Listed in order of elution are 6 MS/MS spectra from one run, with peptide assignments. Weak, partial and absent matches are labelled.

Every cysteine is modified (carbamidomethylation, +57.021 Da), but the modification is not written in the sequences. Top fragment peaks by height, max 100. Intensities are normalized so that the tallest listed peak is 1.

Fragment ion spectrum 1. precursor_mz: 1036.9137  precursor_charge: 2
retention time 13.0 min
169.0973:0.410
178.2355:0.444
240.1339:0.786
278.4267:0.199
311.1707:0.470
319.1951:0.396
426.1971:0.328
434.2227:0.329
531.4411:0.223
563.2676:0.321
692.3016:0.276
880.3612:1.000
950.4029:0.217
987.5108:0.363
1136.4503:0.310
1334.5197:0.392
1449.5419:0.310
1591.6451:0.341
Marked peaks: y3 +TAK (319.20), y4 +D (434.22), y5 +E (563.27), y6 +E (692.30), y8 +EE (950.40), y10 +GE (1136.45), y12-98 (1334.52), y13-98 (1449.54), y15-98 (1591.65), y17-98^2 (880.36), int. PA (169.10), int. PAA (240.13), int. PAAA (311.17), int. PAAAD (426.20)
Possible peptides:
* SKPAAADS(ph)EGEEEEEDTAK, probability 98%

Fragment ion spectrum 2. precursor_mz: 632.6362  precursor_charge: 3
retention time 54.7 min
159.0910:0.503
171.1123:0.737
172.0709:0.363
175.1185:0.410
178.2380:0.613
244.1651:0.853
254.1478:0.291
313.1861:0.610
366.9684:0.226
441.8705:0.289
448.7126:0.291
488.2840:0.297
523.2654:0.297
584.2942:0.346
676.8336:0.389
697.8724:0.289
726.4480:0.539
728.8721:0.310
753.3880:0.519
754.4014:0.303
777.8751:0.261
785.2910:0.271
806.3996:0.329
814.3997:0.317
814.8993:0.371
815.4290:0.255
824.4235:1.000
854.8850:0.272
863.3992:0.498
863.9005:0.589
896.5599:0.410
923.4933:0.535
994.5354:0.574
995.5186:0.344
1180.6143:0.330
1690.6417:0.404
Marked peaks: y2 +PK (244.17), y6 (753.39), y7 +A (824.42), y8 +V (923.49), y9 +A (994.54), y10 +W (1180.61), y12^2 +GD (676.83), y14^2 +SD (777.88), y16^2 +GN (863.40), b2 +AV (171.11), y3-98 (313.19), y7-98 (726.45), y9-98 (896.56), y14-98^2 (728.87), y16-98^2 (814.40), y16-17^2 (854.89), int. GN (172.07), imm. W (159.09), y16-98^2 isotope (814.90), y16^2 isotope (863.90)
Possible peptides:
* AVGNSDGDWAVATLKS(ph)PK, probability 99%

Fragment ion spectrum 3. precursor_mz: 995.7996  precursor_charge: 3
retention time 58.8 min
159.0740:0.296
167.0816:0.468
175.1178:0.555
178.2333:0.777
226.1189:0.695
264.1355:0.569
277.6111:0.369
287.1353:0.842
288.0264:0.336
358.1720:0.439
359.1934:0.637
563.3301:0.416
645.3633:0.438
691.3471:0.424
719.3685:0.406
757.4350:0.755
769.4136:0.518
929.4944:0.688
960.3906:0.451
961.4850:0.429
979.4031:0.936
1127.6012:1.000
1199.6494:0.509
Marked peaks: y3 +PDK (359.19), y6 +MTK (719.37), y8 +PI (929.49), y10 +PT (1127.60), b2 +TG (159.07), b3 +Q (287.14), b4 +A (358.17)
Possible peptides:
* TGQAGSLSGS(ph)PKPFS(ph)PQAPTPIMTKPDK, probability 25%
* TGQAGSLS(ph)GS(ph)PKPFSPQAPTPIMTKPDK, probability 20%
* TGQAGSLS(ph)GSPKPFS(ph)PQAPTPIMTKPDK, probability 15%
* TGQAGS(ph)LSGS(ph)PKPFSPQAPTPIMTKPDK, probability 15%
The peaks do not settle the modification site.

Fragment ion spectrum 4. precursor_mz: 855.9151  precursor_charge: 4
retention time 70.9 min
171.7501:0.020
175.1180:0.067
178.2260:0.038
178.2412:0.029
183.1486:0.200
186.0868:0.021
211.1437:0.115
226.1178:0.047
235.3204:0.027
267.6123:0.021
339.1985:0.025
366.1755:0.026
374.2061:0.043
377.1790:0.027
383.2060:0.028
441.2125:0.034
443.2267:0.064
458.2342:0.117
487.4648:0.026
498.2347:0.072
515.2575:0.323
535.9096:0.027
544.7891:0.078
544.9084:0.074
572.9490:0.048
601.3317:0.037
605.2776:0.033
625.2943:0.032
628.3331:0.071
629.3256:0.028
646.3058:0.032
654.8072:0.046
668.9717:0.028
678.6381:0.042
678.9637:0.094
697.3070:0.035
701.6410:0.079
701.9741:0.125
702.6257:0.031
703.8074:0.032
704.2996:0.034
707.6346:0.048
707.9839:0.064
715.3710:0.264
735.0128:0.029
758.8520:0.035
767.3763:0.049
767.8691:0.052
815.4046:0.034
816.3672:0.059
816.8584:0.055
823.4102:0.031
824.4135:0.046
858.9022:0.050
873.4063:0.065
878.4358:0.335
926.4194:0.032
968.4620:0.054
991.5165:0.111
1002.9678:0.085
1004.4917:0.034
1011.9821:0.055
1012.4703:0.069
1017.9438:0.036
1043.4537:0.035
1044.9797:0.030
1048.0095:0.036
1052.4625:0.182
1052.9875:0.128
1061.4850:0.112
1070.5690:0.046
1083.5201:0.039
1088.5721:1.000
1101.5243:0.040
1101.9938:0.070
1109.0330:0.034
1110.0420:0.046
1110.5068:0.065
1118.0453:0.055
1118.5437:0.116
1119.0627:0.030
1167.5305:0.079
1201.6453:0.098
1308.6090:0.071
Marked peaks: y1 +R (175.12), y4 +PGE (458.23), y5 +G (515.26), y6 +L (628.33), y7 +S (715.37), y8 +Y (878.44), y9 +L (991.52), y10 +P (1088.57), y10^2 (544.79), y11 +L (1201.65), y11^2 (601.33), b14^2 (703.81), b16^2 +PQ (816.37), b20^3 (678.64), b21^3 +S (707.63), b22^2 +V (1110.51), y4-17 (441.21), y5-17 (498.23), y10-18 (1070.57), b4-98 (383.21), b14-98 (1308.61), b14-98^2 (654.81), b16-98^2 (767.38), b20-98^2 (968.46), b21-98^2 (1011.98), b21-17^2 (1052.46), b22-17^2 (1101.99), b23-98^2 (1118.05), int. LP-28 (183.15), int. LP (211.14), int. PQ (226.12), int. PLY (374.21), b23-98^2 isotope (1118.54)
Possible peptides:
* KAS(ph)NPAGSGPNHHAPQLSSDSVLPLYSLGPGER, probability 50%
* KASNPAGS(ph)GPNHHAPQLSSDSVLPLYSLGPGER, probability 35%
The peaks do not settle the modification site.

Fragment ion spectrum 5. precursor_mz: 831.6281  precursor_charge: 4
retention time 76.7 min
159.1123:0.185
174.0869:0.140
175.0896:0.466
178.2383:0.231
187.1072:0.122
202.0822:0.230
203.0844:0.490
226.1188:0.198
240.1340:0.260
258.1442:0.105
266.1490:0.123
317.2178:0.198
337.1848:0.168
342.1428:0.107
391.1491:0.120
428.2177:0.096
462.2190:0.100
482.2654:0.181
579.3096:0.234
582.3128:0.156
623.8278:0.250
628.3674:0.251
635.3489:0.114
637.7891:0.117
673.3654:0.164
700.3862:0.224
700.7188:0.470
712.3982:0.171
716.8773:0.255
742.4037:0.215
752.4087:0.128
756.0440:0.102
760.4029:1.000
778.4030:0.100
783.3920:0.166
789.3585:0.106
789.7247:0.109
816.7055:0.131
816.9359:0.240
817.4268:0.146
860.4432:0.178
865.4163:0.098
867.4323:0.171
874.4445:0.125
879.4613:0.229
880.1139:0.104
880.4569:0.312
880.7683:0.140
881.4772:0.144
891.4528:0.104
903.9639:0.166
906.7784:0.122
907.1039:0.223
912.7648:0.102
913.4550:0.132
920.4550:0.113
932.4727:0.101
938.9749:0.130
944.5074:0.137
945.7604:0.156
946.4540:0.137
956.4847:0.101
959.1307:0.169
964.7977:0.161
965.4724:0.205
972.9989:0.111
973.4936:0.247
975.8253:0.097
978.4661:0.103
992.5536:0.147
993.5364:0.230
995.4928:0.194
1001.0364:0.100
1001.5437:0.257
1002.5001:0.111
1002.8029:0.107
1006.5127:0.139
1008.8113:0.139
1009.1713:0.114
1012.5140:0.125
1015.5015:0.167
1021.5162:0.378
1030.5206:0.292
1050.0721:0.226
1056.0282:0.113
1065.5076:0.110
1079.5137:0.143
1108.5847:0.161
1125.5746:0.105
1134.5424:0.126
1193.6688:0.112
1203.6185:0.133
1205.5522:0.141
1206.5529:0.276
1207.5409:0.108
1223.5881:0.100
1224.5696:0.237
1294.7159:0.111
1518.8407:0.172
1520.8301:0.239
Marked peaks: y13^2 (623.83), y14^2 +V (673.37), y15^2 +S (716.88), y16^2 +S (760.40), y17^2 +I (816.94), y18^2 +S (860.44), y19^2 +S (903.96), y22^2 +PSS(ph) (1079.51), y29^3 (978.47), b2 +MA (203.08), b4 +MG (391.15), y10-17 (956.48), y22-98^2 (1030.52), a2 (175.09), int. VSA-18 (240.13), int. VSA (258.14)
Possible peptides:
* MAMGVSALTHS(ph)PSS(ph)SSISSVSSVASSVGGRPSR, probability 25%
* MAMGVS(ph)ALTHSPSS(ph)SSISSVSSVASSVGGRPSR, probability 15%
* MAMGVSALTHS(ph)PS(ph)SSSISSVSSVASSVGGRPSR, probability 15%
* MAMGVS(ph)ALTHSPS(ph)SSSISSVSSVASSVGGRPSR, probability 10%
The peaks do not settle the modification site.

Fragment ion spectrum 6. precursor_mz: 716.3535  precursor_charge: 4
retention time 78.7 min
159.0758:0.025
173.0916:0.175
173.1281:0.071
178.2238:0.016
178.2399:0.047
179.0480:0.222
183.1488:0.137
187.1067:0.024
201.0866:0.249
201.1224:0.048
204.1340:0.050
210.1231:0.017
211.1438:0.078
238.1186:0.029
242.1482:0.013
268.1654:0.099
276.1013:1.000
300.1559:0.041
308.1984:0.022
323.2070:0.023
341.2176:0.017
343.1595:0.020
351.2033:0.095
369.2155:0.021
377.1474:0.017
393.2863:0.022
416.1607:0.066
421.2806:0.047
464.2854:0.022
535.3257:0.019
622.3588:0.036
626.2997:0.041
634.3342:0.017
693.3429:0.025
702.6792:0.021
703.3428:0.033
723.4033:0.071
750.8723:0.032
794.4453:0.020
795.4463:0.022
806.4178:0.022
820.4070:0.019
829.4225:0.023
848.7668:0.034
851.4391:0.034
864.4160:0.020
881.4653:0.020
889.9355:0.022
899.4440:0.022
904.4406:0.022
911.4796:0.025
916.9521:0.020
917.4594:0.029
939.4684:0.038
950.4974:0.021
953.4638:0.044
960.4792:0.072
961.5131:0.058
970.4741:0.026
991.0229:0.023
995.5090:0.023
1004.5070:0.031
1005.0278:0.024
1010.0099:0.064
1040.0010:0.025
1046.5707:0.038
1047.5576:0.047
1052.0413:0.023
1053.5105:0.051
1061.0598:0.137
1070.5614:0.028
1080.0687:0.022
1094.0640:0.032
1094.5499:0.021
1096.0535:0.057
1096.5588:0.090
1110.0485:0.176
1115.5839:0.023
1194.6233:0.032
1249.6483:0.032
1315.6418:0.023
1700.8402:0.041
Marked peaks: y1 +C (179.05), y2 +P (276.10), y3 +T (377.15), b2 +AE (201.09), b3 +V (300.16), b18^2 (1053.51), b18^3 (702.68), b19^2 +L (1110.05), b22^3 +PLG (829.42), y4-18 (416.16), y6-18 (626.30), y10-18 (1046.57), b15-98 (1700.84), b16-98^2 (899.44), b18-98^2 (1004.51), b19-98^2 (1061.06), a2 (173.09), int. GT (159.08), int. SI-28 (173.13), int. PL-28 (183.15), int. VS (187.11), int. SI (201.12), int. PL (211.14), int. PLG (268.17), int. PPL (308.20), int. PLGT (369.22), int. PPLL (421.28)
Possible peptides:
* AEVSSSIYFHKPRES(ph)PPLLPLGTPC, probability 60%
* AEVSSS(ph)IYFHKPRESPPLLPLGTPC, probability 10%
* AEVSS(ph)SIYFHKPRESPPLLPLGTPC, probability 10%
* AEVS(ph)SSIYFHKPRESPPLLPLGTPC, probability 10%
The peaks do not settle the modification site.

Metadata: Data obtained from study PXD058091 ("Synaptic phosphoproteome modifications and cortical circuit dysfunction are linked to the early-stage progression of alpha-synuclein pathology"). The specimen is from Mus musculus. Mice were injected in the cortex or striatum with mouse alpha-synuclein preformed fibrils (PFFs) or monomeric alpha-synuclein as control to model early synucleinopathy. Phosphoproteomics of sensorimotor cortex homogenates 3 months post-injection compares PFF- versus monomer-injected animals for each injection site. The sample: strain: C57; material: sensorimotor cortex homogenate; treatment: alpha-synuclein preformed fibrils; time: 3 months post-injection; extract: phosphopeptide enrichment (PolyMAC). Protease: trypsin. Acquired on Orbitrap Fusion Lumos with HCD.